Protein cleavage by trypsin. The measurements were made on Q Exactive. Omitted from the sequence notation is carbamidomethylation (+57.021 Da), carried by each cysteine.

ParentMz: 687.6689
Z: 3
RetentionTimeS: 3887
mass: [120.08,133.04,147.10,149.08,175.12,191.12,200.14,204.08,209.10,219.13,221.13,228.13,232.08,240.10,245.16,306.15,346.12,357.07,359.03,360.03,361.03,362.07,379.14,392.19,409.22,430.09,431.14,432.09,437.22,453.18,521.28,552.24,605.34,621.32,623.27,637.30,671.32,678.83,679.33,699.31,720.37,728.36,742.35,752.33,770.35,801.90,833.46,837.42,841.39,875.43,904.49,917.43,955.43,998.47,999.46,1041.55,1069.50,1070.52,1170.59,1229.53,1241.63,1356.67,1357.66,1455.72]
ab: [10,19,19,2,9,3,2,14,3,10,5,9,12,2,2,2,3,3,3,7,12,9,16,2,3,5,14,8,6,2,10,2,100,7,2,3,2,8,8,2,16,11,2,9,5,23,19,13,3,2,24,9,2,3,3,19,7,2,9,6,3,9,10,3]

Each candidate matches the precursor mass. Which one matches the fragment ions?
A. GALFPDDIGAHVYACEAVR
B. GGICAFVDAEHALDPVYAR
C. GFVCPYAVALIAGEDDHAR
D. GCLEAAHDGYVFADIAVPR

Option: B; peptide: GGICAFVDAEHALDPVYAR. Looking at matched b and y ions, we get 3 for A, 20 for B, 1 for C and 1 for D.

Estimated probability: 99%
Ion assignments: 120.08 immonium F; 133.04 immonium C(cam); 175.12 y1; 200.14 a3; 204.08 int CA-CO; 209.10 int HA; 228.13 b3; 232.08 int CA; 379.14 int CAF; 392.19 y3-NH3; 409.22 y3; 437.22 int HALD; 521.28 y9^2; 605.34 y5; 621.32 y11^2; 671.32 b13^2; 678.83 y12^2; 679.33 y12^2 M+1; 720.37 y6; 728.36 y13^2; 801.90 y14^2; 833.46 y7; 837.42 y15^2; 904.49 y8; 917.43 y16^2; 1041.55 y9; 1170.59 y10; 1241.63 y11; 1356.67 y12; 1455.72 y13